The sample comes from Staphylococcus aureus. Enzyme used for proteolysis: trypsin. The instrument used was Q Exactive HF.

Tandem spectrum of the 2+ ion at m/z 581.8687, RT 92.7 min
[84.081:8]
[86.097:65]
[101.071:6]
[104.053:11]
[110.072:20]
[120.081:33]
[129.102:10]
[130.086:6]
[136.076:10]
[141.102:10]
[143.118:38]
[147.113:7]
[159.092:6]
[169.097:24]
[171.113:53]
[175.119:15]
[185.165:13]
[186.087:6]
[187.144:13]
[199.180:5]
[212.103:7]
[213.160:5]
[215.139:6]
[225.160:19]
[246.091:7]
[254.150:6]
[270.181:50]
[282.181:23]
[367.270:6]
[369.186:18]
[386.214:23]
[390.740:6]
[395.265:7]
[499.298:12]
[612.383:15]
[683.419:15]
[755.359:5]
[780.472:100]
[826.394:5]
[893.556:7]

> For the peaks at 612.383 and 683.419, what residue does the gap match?
The two peaks differ by 71.036; this matches alanine (A), residue mass 71.037.

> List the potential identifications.
GLVLPAIIPNR
P(correct): 99%
Alternative assignments: none in contention

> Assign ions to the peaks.
y1 at 175.119 | y3 at 386.214 | y4 at 499.298 | y5 at 612.383 | y6 at 683.419 | y7 at 780.472 | y7++ at 390.740 | y8 at 893.556 | b2 at 171.113 | b3 at 270.181 | y3-NH3 at 369.186 | a2 at 143.118 | int PA-CO at 141.102 | int PA at 169.097 | int LV-CO at 185.165 | int PN at 212.103 | int LV at 213.160 | int LPA at 282.181 | int LPAI at 395.265 | immonium L/I at 86.097

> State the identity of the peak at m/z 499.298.
m/z 499.298, ion y4, the last 4 residues (IPNR), charge 1+.